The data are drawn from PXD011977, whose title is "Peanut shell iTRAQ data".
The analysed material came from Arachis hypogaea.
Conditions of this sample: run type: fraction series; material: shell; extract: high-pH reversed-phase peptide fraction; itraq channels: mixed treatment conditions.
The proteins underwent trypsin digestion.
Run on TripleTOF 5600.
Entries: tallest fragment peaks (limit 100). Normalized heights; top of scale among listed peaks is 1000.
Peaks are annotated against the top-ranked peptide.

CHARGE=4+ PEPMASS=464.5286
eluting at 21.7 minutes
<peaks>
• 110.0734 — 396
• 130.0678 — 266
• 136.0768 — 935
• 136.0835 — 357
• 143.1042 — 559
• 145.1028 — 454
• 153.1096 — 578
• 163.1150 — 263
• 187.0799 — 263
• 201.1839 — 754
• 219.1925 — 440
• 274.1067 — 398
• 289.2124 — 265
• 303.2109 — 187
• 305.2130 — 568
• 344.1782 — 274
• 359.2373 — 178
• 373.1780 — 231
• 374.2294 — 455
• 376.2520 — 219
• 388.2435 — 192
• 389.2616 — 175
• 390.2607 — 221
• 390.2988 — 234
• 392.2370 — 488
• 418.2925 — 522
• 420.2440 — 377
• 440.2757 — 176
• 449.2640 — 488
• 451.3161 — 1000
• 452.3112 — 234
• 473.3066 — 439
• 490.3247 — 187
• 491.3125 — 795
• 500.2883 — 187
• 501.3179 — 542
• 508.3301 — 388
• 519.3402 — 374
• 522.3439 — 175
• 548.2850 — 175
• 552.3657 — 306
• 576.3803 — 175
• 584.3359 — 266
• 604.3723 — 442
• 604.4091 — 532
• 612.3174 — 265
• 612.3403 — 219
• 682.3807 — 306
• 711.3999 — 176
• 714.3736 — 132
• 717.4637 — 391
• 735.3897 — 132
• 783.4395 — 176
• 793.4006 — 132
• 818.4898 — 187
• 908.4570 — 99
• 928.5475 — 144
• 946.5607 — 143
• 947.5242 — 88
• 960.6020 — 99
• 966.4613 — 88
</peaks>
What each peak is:
274.1067 → internal SGE
305.2130 → cleaved tag
392.2370 → b1
451.3161 → y1
473.3066 → b2-H2O
491.3125 → b2
552.3657 → y2
604.4091 → b3
960.6020 → b7
Peptide candidates:
#1 (itraq8)-SVLIVSGEVDTK(itraq8) - confident
Modifications: an iTRAQ 8-plex tag on the N-terminus and an iTRAQ 8-plex tag on K12
Elemental formula: C68[13C]14H143N19[15N]2O26
Explained intensity: 23%
From protein: Mitochondrial outer membrane protein porin (Ahy_B05g079689, A0A444ZAL2)
Residues: 287-298
Observed mass: 1854.085 Da